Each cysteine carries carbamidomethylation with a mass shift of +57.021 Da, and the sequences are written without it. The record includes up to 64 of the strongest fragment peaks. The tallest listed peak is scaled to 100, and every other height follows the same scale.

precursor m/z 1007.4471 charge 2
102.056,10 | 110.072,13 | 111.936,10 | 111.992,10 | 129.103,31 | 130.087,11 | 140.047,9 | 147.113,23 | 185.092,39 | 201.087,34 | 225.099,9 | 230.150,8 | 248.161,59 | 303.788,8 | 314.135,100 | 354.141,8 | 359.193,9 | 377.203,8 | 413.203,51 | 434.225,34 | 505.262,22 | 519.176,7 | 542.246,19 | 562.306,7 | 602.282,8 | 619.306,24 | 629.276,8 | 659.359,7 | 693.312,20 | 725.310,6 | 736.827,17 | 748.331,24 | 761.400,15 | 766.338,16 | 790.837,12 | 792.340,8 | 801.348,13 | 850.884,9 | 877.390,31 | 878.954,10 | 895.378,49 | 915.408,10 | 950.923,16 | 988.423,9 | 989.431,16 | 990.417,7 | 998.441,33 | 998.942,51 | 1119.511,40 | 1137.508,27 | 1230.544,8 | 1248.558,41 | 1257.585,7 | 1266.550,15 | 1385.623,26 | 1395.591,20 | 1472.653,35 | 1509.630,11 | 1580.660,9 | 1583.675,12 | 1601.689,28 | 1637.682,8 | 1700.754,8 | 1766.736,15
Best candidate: [Acetyl]-AAEVESHEIEEENAGETK, 99%
Calculated monoisotopic mass: 2012.8811 Da | Backbone bonds with an ion: 16 of 17 | Precursor neutral mass: 2012.880 Da | Stretches of unproven order: I9-E10
Assigned peaks:
y1 147.113
y2 248.161
y3 377.203
y4 434.225
y5 505.262
y6 619.306
y8 877.390
y10 1119.511
y11 1248.558
y12 1385.623
y12^2+ 693.312
y13 1472.653
y13^2+ 736.827
y14 1601.689
y14^2+ 801.348
y15 1700.754
y15^2+ 850.884
y16^2+ 915.408
y17^2+ 950.923
b2 185.092
b3 314.135
b4 413.203
b5 542.246
b6 629.276
b7 766.338
b8 895.378
b10 1137.508
b11 1266.550
b12 1395.591
b13 1509.630
b14 1580.660
b14^2+ 790.837
b15 1637.682
b16 1766.736
y1-H2O 129.103
y1-NH3 130.087
y2-H2O 230.150
y3-H2O 359.193
y6-NH3 602.282
y9-H2O 988.423
y11-H2O 1230.544
y14-H2O 1583.675
y14-H2O^2+ 792.340
b7-H2O 748.331
p-H2O^2+ 998.441
p-NH3^2+ 998.942
int AE 201.087
int SH 225.099
int ESH 354.141
imm(E) 102.056
imm(H) 110.072

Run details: Organism: Actinia fragacea. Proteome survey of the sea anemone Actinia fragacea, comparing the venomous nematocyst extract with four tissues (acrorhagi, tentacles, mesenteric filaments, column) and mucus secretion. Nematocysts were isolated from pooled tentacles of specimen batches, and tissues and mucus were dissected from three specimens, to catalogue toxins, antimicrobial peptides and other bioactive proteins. Protease used: trypsin. Fragment spectra were generated by HCD and measured on Q Exactive HF.